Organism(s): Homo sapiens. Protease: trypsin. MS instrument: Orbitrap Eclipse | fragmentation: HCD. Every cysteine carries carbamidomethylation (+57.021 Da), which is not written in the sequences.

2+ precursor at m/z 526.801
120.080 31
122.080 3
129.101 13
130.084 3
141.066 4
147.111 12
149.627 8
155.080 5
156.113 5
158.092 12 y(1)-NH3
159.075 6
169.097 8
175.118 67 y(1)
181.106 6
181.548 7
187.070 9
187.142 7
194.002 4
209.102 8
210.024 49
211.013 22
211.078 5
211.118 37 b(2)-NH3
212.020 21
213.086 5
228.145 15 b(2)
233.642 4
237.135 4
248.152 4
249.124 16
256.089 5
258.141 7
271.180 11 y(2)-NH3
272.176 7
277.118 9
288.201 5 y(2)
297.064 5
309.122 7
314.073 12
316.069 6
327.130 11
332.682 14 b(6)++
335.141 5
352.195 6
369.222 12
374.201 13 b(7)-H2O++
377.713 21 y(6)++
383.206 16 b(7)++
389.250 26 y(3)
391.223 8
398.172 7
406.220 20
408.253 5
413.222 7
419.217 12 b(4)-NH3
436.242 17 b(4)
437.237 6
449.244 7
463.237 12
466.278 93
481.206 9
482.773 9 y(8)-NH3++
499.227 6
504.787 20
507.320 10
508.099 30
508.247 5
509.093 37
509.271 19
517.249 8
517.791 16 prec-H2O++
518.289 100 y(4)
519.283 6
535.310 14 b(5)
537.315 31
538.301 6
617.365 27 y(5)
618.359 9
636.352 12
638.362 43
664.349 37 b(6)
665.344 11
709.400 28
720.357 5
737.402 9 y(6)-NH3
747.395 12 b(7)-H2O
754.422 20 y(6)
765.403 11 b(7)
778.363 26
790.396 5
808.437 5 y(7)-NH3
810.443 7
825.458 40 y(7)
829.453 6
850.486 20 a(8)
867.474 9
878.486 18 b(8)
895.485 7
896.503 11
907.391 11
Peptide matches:
1. ARAHVETLR (99%)
PTMs: none
Calculated monoisotopic mass: 1051.5887 Da
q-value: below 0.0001
Source protein: Apolipoprotein A-I (APOA1, P15497)
Organism: Bos taurus
Neutral mass: 1051.587 Da
Stretches of unproven order: A1-R2